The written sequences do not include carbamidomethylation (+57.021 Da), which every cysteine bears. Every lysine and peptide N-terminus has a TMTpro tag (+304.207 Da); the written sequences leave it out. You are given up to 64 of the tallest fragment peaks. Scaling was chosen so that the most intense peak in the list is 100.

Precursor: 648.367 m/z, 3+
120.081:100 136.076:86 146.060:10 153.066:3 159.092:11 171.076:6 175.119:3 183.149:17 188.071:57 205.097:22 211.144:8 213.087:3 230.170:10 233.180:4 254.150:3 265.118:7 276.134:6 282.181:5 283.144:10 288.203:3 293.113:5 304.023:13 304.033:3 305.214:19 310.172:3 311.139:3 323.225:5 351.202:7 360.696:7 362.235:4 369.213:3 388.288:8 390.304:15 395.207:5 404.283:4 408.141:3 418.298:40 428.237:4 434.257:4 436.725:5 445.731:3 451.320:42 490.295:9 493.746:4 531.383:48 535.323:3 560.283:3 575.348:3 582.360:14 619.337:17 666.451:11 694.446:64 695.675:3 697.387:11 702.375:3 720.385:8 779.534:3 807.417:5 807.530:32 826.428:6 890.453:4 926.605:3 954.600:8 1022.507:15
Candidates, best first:
1) ILYLFYEDMK: 99%
PTMs: only the fixed ones
Elemental formula: C81[13C]14H145N13[15N]4O23S
Calculated mass: 1942.0771 Da
Explained intensity: 62%
Precursor neutral mass: 1942.079 Da
Order not fixed by the main ion series: none
Peaks accounted for: 120.08 (immonium F), 136.08 (immonium Y), 265.12 (YE-CO internal), 283.14 (FY-CO internal), 293.11 (YE internal), 305.21 (tag ion), 311.14 (FY internal), 390.30 (a1), 408.14 (YED internal), 418.30 (b1), 451.32 (y1), 531.38 (b2), 582.36 (y2), 666.45 (a3), 694.45 (b3), 697.39 (y3), 779.53 (a4), 807.53 (b4), 826.43 (y4), 926.61 (a5), 954.60 (b5)

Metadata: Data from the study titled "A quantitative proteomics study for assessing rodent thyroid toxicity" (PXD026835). The sample was obtained from Rattus norvegicus. Recorded for this sample: strain: Wistar (RjHan:WI), male; material: liver; fraction: 2. Cleavage enzyme: trypsin. Note that the data were acquired on Q Exactive HF with HCD fragmentation.